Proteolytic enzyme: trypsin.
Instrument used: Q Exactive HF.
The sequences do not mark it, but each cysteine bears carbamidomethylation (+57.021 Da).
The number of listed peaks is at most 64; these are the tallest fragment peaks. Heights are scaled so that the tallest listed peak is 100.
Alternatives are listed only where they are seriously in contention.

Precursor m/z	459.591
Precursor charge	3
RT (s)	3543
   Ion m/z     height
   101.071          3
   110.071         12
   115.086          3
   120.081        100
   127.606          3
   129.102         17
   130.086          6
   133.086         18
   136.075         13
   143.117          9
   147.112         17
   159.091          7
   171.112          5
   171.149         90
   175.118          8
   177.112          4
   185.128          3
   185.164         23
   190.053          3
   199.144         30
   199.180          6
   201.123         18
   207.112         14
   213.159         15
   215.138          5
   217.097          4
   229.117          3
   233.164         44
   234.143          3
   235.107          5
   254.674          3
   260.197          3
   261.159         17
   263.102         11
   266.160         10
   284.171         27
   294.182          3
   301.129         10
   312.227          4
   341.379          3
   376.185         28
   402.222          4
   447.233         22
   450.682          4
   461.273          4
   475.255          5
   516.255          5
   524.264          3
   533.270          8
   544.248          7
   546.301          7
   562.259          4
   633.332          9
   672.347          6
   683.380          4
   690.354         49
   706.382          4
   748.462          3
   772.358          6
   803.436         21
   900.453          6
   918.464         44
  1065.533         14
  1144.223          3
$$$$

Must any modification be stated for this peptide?
The answer is no.

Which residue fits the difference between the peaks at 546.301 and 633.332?
The observed gap, 87.031, agrees with the residue mass of serine (S), 87.032.

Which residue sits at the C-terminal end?
Lysine [K].

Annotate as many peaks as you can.
y1 at 147.112, y2 at 284.171, y3 at 447.233, y4 at 546.301, y5 at 633.332, y6 at 690.354, y7 at 803.436, y7(2+) at 402.222, y8 at 918.464, y9 at 1065.533, y9(2+) at 533.270, b2 at 199.144, b3 at 312.227, y1-H2O at 129.102, y1-NH3 at 130.086, y2-H2O at 266.160, y6-H2O at 672.347, y8-H2O at 900.453, y9-H2O(2+) at 524.264, a2 at 171.149, int IG-CO at 143.117, int IG at 171.112, int VL-CO at 185.164, int DI-CO at 201.123, int VL at 213.159, int DI at 229.117, int LF-CO at 233.164, int FD-CO at 235.107, int LF at 261.159, int FD at 263.102, int YH at 301.129, int LFD at 376.185, int VLFD at 475.255, Imm-H at 110.071, Imm-F at 120.081, Imm-Y at 136.075

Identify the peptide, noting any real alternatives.
VVLFDIGSVYHK 0.99